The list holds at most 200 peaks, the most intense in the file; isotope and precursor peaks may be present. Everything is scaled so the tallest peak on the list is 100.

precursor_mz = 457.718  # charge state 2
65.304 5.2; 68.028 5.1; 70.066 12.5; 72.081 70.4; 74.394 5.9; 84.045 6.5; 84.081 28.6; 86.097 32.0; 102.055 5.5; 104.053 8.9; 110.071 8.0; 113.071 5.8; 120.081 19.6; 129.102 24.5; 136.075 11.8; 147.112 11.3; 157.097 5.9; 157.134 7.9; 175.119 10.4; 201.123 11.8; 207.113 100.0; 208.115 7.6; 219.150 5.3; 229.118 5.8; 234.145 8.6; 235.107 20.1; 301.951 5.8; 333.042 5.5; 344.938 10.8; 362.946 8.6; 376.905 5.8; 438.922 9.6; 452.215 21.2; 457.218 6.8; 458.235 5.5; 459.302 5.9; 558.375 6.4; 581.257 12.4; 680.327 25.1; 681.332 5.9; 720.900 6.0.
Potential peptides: {"SFVESMSK": "99%"}
Modified residues: none
Molecular formula: C39H63N9O14S
Calculated monoisotopic mass: 913.4215 Da
Share of listed intensity explained: 67%
Backbone bonds with an ion: 5 of 7
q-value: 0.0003
Source protein: Na+/H+ antiporter (BATR1942_03465, A0ABN3ZA87)
Species: Bacillus atrophaeus
Observed mass: 913.421 Da
Residues whose order the peaks leave open: S1-F2, S5-M6
Assigned peaks:
72.081	V immonium
84.045	E-H2O immonium
84.081	K-NH3 immonium
102.055	E immonium
104.053	M immonium
120.081	F immonium
129.102	y1-H2O+
147.112	y1+
201.123	internal-VE-CO
207.113	a2+
208.115	a2+ isotope
229.118	internal-VE
234.145	y2+
235.107	b2+
452.215	y4+
581.257	y5+
680.327	y6+
681.332	y6+ isotope

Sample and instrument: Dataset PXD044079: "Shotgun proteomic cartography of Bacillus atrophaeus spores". The material is from Bacillus atrophaeus ATCC 9372. Experimental condition: strain: ATCC 9372; material: spores; extract: SDS-PAGE single band, trypsin digest. Proteins were cut into peptides with trypsin. The peptides were measured on Q Exactive HF.